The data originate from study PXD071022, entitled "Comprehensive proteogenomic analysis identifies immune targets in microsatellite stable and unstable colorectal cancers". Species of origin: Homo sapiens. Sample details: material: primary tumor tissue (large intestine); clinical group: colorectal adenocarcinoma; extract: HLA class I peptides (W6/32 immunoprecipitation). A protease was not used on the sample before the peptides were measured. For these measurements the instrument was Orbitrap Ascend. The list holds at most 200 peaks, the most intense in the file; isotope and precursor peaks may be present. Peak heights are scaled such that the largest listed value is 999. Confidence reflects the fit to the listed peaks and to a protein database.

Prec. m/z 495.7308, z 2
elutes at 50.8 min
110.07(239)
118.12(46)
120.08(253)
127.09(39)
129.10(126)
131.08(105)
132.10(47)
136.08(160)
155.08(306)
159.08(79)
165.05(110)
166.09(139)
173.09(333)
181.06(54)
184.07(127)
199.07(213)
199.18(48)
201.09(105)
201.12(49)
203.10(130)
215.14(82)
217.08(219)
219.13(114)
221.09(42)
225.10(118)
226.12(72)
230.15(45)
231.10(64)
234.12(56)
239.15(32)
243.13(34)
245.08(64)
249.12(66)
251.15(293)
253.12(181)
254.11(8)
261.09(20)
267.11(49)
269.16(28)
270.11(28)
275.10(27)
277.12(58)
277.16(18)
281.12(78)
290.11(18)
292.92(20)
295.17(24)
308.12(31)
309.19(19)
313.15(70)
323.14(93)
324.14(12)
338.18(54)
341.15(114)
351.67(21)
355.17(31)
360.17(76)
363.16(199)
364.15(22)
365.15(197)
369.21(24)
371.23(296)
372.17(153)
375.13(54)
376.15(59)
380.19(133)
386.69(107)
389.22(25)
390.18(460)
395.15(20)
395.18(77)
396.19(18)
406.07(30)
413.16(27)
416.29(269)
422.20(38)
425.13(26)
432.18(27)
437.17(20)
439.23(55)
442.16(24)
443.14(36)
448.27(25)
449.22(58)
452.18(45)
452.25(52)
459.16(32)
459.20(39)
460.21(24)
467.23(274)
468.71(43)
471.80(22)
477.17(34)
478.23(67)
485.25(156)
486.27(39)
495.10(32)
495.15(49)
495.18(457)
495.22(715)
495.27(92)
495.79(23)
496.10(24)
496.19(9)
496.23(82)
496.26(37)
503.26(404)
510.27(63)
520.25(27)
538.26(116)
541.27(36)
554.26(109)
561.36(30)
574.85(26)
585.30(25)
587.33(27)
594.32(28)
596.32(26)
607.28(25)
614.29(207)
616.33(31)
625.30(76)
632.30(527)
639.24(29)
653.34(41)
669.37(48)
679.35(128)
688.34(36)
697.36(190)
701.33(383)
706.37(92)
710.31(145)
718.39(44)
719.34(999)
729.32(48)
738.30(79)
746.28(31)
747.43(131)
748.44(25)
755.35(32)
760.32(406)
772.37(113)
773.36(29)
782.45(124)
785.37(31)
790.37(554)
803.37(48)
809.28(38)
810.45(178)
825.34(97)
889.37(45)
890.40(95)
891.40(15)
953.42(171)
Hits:
1. EAASELHSF: 0.99
Mods: none; Intensity explained: 45%; Bond coverage: 7 of 8; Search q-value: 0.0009; Taxon: Homo sapiens; Observed mass: 989.447 Da; Order not shown by the fragments: E1-A2
Interpreted peaks:
m/z 166.09: y1
m/z 253.12: y2
m/z 390.18: y3
m/z 503.26: y4
m/z 632.30: y5
m/z 719.34: y6
m/z 360.17: y6(2+)
m/z 790.37: y7
m/z 201.09: b2
m/z 372.17: y3-H2O
m/z 485.25: y4-H2O
m/z 614.29: y5-H2O
m/z 701.33: y6-H2O
m/z 772.37: y7-H2O
m/z 386.69: y7-H2O(2+)
m/z 422.20: y8-H2O(2+)
m/z 254.11: b3-H2O
m/z 341.15: b4-H2O
m/z 173.09: a2
m/z 131.08: int. AS-CO
m/z 159.08: int. AS
m/z 199.07: int. SE-H2O
m/z 215.14: int. EL-CO
m/z 217.08: int. SE
m/z 225.10: int. HS
m/z 243.13: int. EL
m/z 251.15: int. LH
m/z 338.18: int. LHS
m/z 380.19: int. ELH
m/z 467.23: int. SELH
m/z 110.07: imm(H)
m/z 120.08: imm(F)
m/z 773.36: y7-H2O 13C